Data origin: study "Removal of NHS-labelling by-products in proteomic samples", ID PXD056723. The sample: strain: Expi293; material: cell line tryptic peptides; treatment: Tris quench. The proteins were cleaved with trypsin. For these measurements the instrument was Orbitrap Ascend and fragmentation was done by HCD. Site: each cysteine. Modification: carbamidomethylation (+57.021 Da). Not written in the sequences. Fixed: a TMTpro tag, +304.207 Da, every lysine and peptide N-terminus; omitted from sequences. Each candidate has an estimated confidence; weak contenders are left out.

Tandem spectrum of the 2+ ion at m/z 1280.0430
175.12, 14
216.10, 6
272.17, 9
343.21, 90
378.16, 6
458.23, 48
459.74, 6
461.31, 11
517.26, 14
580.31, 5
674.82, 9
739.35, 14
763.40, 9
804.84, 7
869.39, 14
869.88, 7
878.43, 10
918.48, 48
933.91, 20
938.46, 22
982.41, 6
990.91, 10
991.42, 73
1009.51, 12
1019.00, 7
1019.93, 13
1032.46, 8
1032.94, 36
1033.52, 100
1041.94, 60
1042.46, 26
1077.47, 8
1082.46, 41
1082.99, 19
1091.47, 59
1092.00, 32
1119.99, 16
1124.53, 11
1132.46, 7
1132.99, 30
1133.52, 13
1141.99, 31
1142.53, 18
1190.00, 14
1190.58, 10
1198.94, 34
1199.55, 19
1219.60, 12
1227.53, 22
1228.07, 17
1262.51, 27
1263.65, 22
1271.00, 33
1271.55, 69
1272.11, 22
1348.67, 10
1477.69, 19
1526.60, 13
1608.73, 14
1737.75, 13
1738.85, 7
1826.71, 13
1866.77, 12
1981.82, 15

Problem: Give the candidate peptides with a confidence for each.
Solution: RSGPTDDGEEEMEEDTVTNGS
Match confidence: 99%

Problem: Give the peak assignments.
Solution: 216.10 = TN internal; 378.16 = y4; 461.31 = b1; 674.82 = b10²⁺; 739.35 = b11²⁺; 869.39 = b13²⁺; 918.48 = b6; 933.91 = b14²⁺; 982.41 = b15-H2O²⁺; 991.42 = b15²⁺; 1032.94 = b16-H2O²⁺; 1033.52 = b7; 1041.94 = b16²⁺; 1082.46 = b17-H2O²⁺; 1091.47 = b17²⁺; 1132.99 = b18-H2O²⁺; 1141.99 = b18²⁺; 1190.00 = b19-H2O²⁺; 1219.60 = b9; 1227.53 = b20²⁺; 1271.55 = precursor-NH3²⁺; 1477.69 = b11; 1526.60 = y14; 1608.73 = b12; 1737.75 = b13; 1866.77 = b14; 1981.82 = b15

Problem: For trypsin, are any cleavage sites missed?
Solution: Yes: after R1 (1 in all).

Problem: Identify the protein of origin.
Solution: U2 small nuclear ribonucleoprotein A' (SNRPA1, P09661, Homo sapiens), residues 235 to 255.

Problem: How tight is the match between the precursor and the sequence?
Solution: From the calculated m/z, 1280.0516, an error of -6.7 ppm follows.

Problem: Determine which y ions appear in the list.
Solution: y4 and y14.